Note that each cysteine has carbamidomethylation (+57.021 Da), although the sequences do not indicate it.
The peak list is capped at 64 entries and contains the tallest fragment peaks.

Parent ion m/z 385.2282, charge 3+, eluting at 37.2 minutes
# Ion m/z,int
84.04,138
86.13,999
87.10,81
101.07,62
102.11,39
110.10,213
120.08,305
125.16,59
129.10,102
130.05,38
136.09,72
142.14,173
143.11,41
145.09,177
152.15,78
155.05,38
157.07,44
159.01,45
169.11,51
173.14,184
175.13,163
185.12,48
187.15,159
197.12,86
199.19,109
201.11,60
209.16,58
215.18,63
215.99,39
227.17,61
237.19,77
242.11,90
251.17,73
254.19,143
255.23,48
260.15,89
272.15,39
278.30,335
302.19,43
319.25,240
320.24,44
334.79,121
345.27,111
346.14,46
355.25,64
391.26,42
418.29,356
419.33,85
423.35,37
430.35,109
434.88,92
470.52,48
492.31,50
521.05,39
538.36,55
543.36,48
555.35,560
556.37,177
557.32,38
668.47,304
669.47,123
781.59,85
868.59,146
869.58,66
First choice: LTASLLHVGSR
Match probability: 0.99
Modified residues: none | Cleavages seen: 9 of 10 | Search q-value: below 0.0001 | From protein: NUP210 Ig-like domain-containing protein (TGME49_297745, S8GJZ6) | Location: 765-775 | Stretches of unproven order: G9-S10
Ion assignments:
175.13: y1
319.25: y3
418.29: y4
555.35: y5
278.30: y5 2+
668.47: y6
334.79: y6 2+
781.59: y7
391.26: y7 2+
868.59: y8
434.88: y8 2+
470.52: y9 2+
521.05: y10 2+
215.18: b2
302.19: y3-NH3
538.36: y5-NH3
197.12: b2-H2O
355.25: b4-H2O
345.27: a4
187.15: a2 or b4 2+
86.13: imm L/I
110.10: imm H
419.33: y4 isotope
556.37: y5 isotope
669.47: y6 isotope
869.58: y8 isotope

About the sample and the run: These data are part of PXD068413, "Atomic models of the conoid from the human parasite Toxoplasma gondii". The sample was taken from Toxoplasma gondii. The enzyme used for digestion was trypsin. The instrument in this experiment was Orbitrap Eclipse. MS2 resolution: low (0.5 m/z tolerance).